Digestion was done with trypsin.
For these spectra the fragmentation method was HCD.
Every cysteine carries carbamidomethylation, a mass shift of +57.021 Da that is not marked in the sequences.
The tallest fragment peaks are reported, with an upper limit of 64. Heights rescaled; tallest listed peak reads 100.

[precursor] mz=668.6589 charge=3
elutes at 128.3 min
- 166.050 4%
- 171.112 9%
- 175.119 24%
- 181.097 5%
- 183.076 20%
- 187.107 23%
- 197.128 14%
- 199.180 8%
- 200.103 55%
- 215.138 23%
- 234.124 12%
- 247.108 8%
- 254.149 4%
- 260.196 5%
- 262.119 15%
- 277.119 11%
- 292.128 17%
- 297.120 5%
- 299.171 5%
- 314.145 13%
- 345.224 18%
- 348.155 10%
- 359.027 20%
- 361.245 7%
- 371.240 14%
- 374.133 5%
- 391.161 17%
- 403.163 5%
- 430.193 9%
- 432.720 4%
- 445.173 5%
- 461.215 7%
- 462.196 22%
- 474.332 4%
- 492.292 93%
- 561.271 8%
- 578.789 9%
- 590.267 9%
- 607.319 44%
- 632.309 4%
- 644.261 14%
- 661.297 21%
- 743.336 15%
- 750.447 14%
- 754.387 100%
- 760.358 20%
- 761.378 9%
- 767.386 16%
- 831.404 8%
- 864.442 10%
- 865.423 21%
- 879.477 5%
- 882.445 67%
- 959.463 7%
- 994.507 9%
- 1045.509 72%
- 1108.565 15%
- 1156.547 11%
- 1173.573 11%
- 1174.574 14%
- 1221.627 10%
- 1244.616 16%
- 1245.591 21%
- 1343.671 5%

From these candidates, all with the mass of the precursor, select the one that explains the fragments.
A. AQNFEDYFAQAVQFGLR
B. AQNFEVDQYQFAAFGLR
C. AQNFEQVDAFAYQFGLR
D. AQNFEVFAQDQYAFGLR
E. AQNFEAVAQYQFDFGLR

Candidate E: AQNFEAVAQYQFDFGLR. Matched b and y ions stand at 7 for A, 7 for B, 7 for C, 7 for D and 17 for E.

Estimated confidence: firm
Matched peaks: 754.387: y6 | 492.292: y4 | 1045.509: y8 | 882.445: y7 | 200.103: b2 | 607.319: y5 | 175.119: y1 | 462.196: internal-NFEA | 865.423: y7-NH3 | 661.297: b6 | 183.076: b2-NH3 | 760.358: b7 | 345.224: y3 | 391.161: internal-NFE | 292.128: internal-QY | 1244.616: y10 | 743.336: b7-NH3 | 262.119: internal-NF | 1174.574: y9 M+1 | 644.261: b6-NH3 | 314.145: b3 | 234.124: internal-NF-CO | 1156.547: y9-NH3 | 1173.573: y9 | 277.119: internal-FE | 864.442: y7-H2O | 348.155: internal-FEA | 171.112: internal-AV | 831.404: b8 | 461.215: b4 | 959.463: b9 | 297.120: b3-NH3 | 299.171: internal-VAQ | 1343.671: y11 | 432.720: y7-H2O 2+